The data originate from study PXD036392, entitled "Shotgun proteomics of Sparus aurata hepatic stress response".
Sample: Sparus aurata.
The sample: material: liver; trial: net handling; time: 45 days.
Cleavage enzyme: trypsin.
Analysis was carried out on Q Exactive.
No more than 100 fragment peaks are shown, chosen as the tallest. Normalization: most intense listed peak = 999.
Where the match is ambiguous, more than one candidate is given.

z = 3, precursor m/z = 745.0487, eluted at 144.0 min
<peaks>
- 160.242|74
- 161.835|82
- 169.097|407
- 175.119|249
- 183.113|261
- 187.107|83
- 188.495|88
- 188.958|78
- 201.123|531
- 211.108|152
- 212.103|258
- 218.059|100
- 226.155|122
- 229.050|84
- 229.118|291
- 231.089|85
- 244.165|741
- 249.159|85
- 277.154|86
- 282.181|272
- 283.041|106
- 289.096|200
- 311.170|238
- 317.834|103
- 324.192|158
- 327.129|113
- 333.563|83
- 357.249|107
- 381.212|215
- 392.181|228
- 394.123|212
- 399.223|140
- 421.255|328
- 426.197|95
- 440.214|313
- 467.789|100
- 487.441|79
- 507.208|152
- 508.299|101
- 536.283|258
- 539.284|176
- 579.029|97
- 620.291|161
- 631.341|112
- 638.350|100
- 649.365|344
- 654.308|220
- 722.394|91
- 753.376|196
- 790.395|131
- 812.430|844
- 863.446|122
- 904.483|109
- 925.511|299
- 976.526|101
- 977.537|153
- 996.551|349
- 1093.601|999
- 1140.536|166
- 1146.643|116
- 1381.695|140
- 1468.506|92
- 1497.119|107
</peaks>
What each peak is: 1093.601 (y9), 812.430 (y6), 996.551 (y8), 649.365 (y5), 421.255 (y3), 440.214 (PNVE internal), 925.511 (y7), 282.181 (PAI internal), 536.283 (y4), 175.119 (y1), 311.170 (PNV internal), 392.181 (YLD internal), 654.308 (b6), 289.096 (C(+57.02)GA internal), 753.376 (b7), 539.284 (PNVEV internal), 1140.536 (b11), 1381.695 (y12), 327.129 (DPN internal), 904.483 (y16²⁺), 638.350 (PNVEVV internal), 426.197 (b4), 187.107 (a2)
Proposed peptide: VDPNVEVVC(+57.02)GAPAIYLDFVR (confidence 0.99)
Theoretical neutral mass: 2232.1249 Da | Error: -0.3 ppm | Matched intensity: 50% | Backbone bonds with an ion: 12 of 19 | Protein: Triosephosphate isomerase (TPI1, A0A671Y7U2) | Protein's organism: Sparus aurata | Neutral mass: 2232.124 Da